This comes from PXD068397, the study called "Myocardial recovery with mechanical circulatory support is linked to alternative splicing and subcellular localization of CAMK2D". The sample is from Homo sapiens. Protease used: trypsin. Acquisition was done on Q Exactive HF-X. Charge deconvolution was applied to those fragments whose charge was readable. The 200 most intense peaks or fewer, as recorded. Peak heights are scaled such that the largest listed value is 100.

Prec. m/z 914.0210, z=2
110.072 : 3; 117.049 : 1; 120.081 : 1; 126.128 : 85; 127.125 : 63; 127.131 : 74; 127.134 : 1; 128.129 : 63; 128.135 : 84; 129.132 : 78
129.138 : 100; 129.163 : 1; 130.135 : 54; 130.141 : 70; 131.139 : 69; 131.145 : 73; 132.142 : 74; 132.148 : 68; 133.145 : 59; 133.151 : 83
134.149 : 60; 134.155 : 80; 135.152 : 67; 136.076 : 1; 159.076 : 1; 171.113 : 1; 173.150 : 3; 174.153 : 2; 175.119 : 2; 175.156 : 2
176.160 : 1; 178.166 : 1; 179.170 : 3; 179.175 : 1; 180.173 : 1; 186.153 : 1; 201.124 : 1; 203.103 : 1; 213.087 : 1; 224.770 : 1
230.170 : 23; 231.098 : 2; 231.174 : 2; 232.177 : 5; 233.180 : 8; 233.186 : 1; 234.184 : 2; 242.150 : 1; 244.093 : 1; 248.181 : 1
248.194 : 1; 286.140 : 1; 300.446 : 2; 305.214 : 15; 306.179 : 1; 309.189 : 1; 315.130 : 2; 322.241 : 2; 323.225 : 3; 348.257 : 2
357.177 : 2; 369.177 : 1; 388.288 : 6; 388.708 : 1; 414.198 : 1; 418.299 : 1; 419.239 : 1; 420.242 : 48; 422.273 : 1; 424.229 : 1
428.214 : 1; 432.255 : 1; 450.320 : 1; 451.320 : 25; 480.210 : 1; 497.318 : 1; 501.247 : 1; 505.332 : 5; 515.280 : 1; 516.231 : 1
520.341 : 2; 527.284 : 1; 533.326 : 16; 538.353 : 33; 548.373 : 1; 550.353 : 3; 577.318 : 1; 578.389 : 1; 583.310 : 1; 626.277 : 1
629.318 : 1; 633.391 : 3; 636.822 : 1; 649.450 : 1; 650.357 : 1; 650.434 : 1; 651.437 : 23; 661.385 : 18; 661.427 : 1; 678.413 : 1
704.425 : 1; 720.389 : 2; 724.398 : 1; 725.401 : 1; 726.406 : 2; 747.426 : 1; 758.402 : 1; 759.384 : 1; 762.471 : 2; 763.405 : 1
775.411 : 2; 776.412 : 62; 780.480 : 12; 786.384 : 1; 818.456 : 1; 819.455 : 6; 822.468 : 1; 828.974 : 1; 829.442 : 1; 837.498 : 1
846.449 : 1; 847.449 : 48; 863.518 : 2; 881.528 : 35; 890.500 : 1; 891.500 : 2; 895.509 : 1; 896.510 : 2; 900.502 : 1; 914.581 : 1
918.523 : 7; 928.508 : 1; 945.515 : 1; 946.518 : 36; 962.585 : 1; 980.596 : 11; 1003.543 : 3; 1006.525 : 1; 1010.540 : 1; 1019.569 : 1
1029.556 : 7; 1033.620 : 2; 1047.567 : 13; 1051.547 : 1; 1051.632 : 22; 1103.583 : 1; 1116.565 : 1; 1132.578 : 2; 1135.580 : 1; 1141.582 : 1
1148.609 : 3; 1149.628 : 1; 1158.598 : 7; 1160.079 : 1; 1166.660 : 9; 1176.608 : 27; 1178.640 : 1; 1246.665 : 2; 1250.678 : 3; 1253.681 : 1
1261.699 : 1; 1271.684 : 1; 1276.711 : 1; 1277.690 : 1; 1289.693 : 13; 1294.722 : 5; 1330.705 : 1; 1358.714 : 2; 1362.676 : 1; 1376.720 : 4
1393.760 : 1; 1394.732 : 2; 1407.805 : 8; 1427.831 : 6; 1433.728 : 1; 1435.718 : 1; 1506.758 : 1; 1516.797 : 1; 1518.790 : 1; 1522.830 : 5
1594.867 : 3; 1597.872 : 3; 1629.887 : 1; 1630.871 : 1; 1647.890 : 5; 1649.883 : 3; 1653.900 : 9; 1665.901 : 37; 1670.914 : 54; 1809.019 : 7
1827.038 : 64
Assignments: 451.320 is y1 +K[TMTpro] | 538.353 is y2 +S | 651.437 is y3 +L | 780.480 is y4 +E | 881.528 is y5 +T | 980.596 is y6 +V | 1051.632 is y7 +A | 1166.660 is y8 +D | 1294.722 is y9 +Q | 1407.805 is y10 +L | 420.242 is b1 +[TMTpro]-D | 533.326 is b2 +L | 661.385 is b3 +Q | 776.412 is b4 +D | 847.449 is b5 +A | 946.518 is b6 +V | 1047.567 is b7 +T | 1176.608 is b8 +E | 1289.693 is b9 +L | 1376.720 is b10 +S | 520.341 is y2-H2O | 762.471 is y4-H2O | 863.518 is y5-H2O | 962.585 is y6-H2O | 1033.620 is y7-H2O | 1149.628 is y8-NH3 | 1276.711 is y9-H2O | 1277.690 is y9-NH3 | 758.402 is b4-H2O | 759.384 is b4-NH3 | 829.442 is b5-H2O | 928.508 is b6-H2O | 1029.556 is b7-H2O | 1158.598 is b8-H2O | 1271.684 is b9-H2O | 1358.714 is b10-H2O | 505.332 is a2 | 633.391 is a3 | 819.455 is a5 | 918.523 is a6 | 1019.569 is a7 | 1148.609 is a8 | 1261.699 is a9 | 1827.038 is prec | 171.113 is internal AV | 201.124 is internal VT | 203.103 is internal TE-CO | 213.087 is internal TE-H2O | 231.098 is internal TE | 242.150 is internal LQ | 244.093 is internal QD | 286.140 is internal DAV | 315.130 is internal QDA | 357.177 is internal LQD | 414.198 is internal QDAV | 428.214 is internal LQDA | 305.214 is whole tag | 126.128 is tag reporter | 127.125 is tag reporter | 127.131 is tag reporter | 127.134 is tag reporter | 128.129 is tag reporter | 128.135 is tag reporter | 129.132 is tag reporter | 129.138 is tag reporter | 130.135 is tag reporter | 130.141 is tag reporter | 131.139 is tag reporter | 131.145 is tag reporter | 132.142 is tag reporter | 132.148 is tag reporter | 133.145 is tag reporter | 133.151 is tag reporter | 134.149 is tag reporter | 134.155 is tag reporter | 135.152 is tag reporter
Possible identities: {"[TMTpro]-DLQDAVTELSK[TMTpro]": 0.99}
Modified residues: a TMTpro tag on the N-terminus and a TMTpro tag on K11; Molecular formula: C67[13C]14H137N15[15N]4O27; Calculated mass: 1826.0282 Da; Intensity explained: 87%; Species: Homo sapiens; Order not shown by the fragments: none